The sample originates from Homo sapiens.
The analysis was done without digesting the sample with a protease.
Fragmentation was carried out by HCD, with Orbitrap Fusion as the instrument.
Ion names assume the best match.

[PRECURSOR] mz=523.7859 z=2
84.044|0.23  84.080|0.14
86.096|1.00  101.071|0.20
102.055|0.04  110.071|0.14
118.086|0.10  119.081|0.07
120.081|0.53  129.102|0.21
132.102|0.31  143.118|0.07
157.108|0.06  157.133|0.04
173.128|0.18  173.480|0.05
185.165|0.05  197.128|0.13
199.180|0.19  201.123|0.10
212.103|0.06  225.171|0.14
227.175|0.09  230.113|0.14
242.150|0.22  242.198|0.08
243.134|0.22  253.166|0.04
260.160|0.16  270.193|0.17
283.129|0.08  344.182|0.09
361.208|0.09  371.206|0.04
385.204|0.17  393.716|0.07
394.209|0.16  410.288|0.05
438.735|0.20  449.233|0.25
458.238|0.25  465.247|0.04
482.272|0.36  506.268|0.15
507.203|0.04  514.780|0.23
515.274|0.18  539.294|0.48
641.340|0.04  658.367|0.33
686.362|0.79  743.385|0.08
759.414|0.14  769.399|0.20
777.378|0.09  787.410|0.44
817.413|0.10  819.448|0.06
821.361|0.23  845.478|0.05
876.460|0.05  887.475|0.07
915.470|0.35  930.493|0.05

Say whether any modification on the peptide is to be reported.
Negative.

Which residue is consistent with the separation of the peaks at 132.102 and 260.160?
With a residue mass of 128.059, glutamine (Q) matches the gap of 128.058.

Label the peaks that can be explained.
y1 132.10
y2 260.16
y3 361.21
y7 777.38
b2 270.19
b4 482.27
b5 539.29
b6 686.36
b7 787.41
b7++ 394.21
b8 915.47
b8++ 458.24
y2-H2O 242.15
y2-NH3 243.13
y3-NH3 344.18
b2-NH3 253.17
b4-NH3 465.25
b7-H2O 769.40
b7-H2O++ 385.20
b8-H2O++ 449.23
a2 242.20
a6 658.37
a7 759.41
a8 887.48
precursor-H2O++ 514.78
precursor-NH3++ 515.27
internal-TQ-H2O 212.10
internal-TQ 230.11
immonium Q-NH3 84.04
immonium L/I 86.10
immonium Q 101.07
immonium F 120.08

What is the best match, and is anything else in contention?
RLPDGFTQL 0.99

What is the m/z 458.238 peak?
m/z 458.238 is identified as b8++, representing the first 8 residues (RLPDGFTQ), charge 2+.

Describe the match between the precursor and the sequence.
The calculated value is m/z 523.7851, and the resulting error is +1.5 ppm.